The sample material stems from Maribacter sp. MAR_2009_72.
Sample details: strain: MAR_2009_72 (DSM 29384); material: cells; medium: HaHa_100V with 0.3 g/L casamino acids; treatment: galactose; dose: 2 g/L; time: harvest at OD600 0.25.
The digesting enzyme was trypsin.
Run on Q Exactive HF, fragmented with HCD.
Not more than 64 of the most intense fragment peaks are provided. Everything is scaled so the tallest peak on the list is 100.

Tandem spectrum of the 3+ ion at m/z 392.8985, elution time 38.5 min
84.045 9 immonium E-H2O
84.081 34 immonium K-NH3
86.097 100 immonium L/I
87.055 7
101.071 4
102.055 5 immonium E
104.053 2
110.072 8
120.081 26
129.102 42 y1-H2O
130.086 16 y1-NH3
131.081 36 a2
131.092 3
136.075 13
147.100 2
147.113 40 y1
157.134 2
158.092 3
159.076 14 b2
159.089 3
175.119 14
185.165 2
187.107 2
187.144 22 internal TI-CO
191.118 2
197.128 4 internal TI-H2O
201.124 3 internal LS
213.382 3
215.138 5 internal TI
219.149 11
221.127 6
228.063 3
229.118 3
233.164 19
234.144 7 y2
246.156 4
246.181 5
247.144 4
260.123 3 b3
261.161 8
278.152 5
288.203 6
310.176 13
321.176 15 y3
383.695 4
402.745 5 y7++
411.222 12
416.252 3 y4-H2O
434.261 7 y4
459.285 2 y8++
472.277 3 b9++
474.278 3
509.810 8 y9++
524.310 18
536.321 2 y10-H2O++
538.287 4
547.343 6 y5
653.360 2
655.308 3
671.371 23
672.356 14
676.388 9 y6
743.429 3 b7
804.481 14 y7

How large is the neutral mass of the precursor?
1175.674 Da = 3 × (m/z − 1.00728).

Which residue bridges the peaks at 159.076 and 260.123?
It works out to 101.047, which fits threonine (T) (residue mass 101.048).

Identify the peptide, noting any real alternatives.
SATIKELLSSK
Assignment confidence: 0.99

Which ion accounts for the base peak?
The ion at m/z 86.097 is immonium L/I, corresponding to the immonium ion of leucine or isoleucine.

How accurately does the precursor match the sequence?
Referenced to the computed m/z of 392.8993, the error is -2.1 ppm.

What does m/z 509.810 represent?
m/z 509.810 represents y9++, namely the last 9 residues (TIKELLSSK), charge 2+.

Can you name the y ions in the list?
y1, y2, y3, y4, y5, y6, y7, y8 and y9.